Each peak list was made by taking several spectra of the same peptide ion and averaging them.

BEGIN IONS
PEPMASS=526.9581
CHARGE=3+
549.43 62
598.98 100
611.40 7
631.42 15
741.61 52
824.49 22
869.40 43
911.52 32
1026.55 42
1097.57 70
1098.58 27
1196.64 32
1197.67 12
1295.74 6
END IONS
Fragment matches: 824.49: y7, 911.52: y8 +S, 1026.55: y9 +D, 1097.57: y10 +A, 549.43: y10^2+, 1196.64: y11 +V, 598.98: y11^2+, 1295.74: y12 +V, 741.61: y14^2+ +SV, 1098.58: y10 iso1, 1197.67: y11 iso1
First choice: PSVVVADSGHLTQLR
Certainty: 99%
Runners-up: none
PTMs: none
Chemical formula: C68H115N21O22
Theoretical neutral mass: 1577.8526 Da
Share of listed intensity explained: 88%
Source protein: Lipopolysaccharide export system permease protein LptF (lptF, P0AF98)
Organism: Escherichia coli
Residues whose order the peaks leave open: S2-V3, G9-R15

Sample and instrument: Derived from Escherichia coli. How were the ions fragmented? By HCD. Fragments were measured at unit resolution, so match them within 0.5 m/z.